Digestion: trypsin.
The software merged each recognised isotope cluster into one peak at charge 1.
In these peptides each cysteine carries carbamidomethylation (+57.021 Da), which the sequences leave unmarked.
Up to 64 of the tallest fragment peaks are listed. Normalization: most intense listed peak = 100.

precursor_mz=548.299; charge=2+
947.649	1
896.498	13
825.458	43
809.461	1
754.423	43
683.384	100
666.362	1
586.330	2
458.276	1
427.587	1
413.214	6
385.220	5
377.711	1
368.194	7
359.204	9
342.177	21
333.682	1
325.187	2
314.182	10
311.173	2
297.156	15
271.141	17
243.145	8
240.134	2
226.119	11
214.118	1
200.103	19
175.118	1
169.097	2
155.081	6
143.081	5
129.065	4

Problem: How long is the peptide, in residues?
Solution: Number of residues: 12.

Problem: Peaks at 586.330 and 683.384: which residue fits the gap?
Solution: The observed gap, 97.054, agrees with the residue mass of proline (P), 97.053.

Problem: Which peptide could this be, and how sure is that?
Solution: AGAAAAPQVPSR
Assignment confidence: 0.99
Lower-ranked matches: n/a

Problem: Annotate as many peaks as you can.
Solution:
129.065: b2
143.081: internal-AA
169.097: internal-AP
175.118: y1
200.103: b3
214.118: internal-AAA
226.119: internal-PQ
240.134: internal-AAP
243.145: a4
271.141: b4
297.156: internal-APQ
311.173: internal-AAAP
314.182: a5
325.187: internal-PQV
333.682: y6-NH3²⁺
342.177: b5
359.204: y3
368.194: internal-AAPQ
377.711: y7²⁺
385.220: a6
413.214: b6
458.276: y4
586.330: y5
666.362: y6-NH3
683.384: y6
754.423: y7
825.458: y8
896.498: y9

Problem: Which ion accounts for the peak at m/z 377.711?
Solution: Ion y7²⁺ is the peak at m/z 377.711: the last 7 residues (APQVPSR), charge 2+.

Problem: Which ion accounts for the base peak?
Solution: The identity of the m/z 683.384 peak is y6: the last 6 residues (PQVPSR), charge 1+.